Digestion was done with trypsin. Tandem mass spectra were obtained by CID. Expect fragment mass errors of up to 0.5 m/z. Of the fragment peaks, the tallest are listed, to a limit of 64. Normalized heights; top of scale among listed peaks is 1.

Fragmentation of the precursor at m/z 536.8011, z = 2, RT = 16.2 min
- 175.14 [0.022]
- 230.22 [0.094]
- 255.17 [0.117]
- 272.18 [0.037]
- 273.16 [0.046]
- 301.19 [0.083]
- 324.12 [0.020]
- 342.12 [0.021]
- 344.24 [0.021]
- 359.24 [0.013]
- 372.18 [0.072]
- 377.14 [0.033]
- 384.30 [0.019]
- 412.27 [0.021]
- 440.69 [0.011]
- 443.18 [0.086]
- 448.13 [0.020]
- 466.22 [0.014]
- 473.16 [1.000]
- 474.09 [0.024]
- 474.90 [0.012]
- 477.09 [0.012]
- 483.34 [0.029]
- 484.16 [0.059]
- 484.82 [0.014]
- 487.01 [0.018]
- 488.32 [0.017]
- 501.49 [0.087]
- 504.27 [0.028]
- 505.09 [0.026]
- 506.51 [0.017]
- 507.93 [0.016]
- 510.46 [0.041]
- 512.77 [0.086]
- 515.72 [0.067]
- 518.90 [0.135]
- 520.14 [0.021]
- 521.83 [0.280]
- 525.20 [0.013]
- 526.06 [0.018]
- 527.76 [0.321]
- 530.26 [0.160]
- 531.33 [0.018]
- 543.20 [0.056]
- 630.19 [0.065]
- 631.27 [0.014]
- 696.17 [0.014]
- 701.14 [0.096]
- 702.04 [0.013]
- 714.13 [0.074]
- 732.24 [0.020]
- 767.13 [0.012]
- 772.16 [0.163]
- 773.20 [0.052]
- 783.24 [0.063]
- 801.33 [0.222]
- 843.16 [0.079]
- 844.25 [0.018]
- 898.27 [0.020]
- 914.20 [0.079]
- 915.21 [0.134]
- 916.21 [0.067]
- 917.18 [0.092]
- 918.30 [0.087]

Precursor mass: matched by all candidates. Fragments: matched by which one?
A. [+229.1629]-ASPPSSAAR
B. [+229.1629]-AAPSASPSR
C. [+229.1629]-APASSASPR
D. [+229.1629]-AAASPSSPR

Option: D; peptide: [+229.1629]-AAASPSSPR.

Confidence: almost certain
Assigned peaks:
| m/z | ion |
|---|---|
| 527.76 | precursor-H2O 2+ |
| 801.33 | b7 |
| 772.16 | y8 |
| 530.26 | b4 |
| 701.14 | y7 |
| 443.18 | b3 |
| 301.19 | b1 |
| 372.18 | b2 |
| 630.19 | y6 |
| 783.24 | b7-H2O |
| 543.20 | y5 |
| 773.20 | y8 13C |
| 273.16 | a1 |
| 175.14 | y1 |
| 344.24 | a2 |
| 898.27 | b8 |
| 531.33 | b4 13C |
| 631.27 | y6 13C |
| 702.04 | y7 13C |